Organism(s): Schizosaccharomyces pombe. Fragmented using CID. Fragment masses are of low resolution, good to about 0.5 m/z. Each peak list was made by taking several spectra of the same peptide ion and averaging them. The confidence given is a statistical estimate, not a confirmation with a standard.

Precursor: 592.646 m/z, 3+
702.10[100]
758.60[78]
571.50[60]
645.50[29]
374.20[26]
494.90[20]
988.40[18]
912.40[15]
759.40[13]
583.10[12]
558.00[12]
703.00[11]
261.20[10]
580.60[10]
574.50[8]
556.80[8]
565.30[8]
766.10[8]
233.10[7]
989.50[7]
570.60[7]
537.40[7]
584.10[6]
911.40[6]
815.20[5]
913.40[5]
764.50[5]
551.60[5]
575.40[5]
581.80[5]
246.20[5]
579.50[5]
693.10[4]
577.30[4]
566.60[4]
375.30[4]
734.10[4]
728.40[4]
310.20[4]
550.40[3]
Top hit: M(ox)LIISTLPYSHEEVK (prob. 99%)
Modified residues: oxidation on M1
Chemical formula: C80H130N18O25S
Explained intensity: 58%
Organism: Schizosaccharomyces pombe
Order not fixed by the main ion series: M1-L2, P8-Y9, S10-E13, V14-K15
Peaks accounted for:
* 233.10 = a2
* 246.20 = y2
* 261.20 = b2
* 374.20 = b3
* 494.90 = y8(2+)
* 551.60 = y9(2+)
* 574.50 = b5
* 645.50 = y11(2+)
* 702.10 = y12(2+)
* 728.40 = y6
* 758.60 = y13(2+)
* 766.10 = b13(2+)
* 988.40 = y8
* 989.50 = y8 iso1